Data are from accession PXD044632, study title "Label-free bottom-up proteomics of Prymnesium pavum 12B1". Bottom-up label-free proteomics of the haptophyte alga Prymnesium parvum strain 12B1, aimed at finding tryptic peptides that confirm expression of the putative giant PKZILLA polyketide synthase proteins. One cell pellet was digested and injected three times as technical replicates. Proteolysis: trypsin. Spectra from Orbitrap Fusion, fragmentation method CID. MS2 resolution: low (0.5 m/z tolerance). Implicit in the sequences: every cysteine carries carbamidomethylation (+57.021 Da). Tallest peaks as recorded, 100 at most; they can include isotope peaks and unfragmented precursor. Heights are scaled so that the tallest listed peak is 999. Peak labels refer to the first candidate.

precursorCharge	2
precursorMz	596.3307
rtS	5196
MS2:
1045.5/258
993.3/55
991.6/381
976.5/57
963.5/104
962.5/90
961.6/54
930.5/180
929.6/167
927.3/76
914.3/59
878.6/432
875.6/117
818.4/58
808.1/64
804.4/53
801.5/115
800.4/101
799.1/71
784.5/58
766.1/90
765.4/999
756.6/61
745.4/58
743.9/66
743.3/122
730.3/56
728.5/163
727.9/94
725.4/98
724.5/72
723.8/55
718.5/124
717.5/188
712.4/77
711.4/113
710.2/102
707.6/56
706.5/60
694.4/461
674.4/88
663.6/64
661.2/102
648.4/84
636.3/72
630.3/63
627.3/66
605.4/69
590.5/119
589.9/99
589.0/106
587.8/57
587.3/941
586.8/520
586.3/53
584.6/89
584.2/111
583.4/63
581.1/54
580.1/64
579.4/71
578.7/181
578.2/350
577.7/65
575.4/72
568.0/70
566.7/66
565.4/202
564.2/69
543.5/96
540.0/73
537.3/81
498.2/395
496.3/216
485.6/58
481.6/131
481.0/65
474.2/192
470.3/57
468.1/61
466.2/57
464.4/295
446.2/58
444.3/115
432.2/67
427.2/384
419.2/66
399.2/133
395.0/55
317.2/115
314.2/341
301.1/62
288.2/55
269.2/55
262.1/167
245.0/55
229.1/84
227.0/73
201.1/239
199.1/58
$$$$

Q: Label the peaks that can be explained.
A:
317.2: y3 +AVK
464.4: y4 +F
565.4: y5 +T
694.4: y6 +E
765.4: y7 +A
878.6: y8 +L
991.6: y9 +L
496.3: y9++
201.1: b2 +AE
314.2: b3 +L
427.2: b4 +L
498.2: b5 +A
627.3: b6 +E
728.5: b7 +T
875.6: b8 +F
1045.5: b10 +AV
399.2: a4
470.3: a5
587.3: parent-H2O++

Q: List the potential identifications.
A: AELLAETFAVK - secure

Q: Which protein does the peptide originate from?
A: N-acylglucosamine 2-epimerase (AB1Y20_012223, A0AB34IQM0), residues 230 to 240.

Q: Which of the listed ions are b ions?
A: b2, b3, b4, b5, b6, b7, b8 and b10.

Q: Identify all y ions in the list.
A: y3, y4, y5, y6, y7, y8 and y9.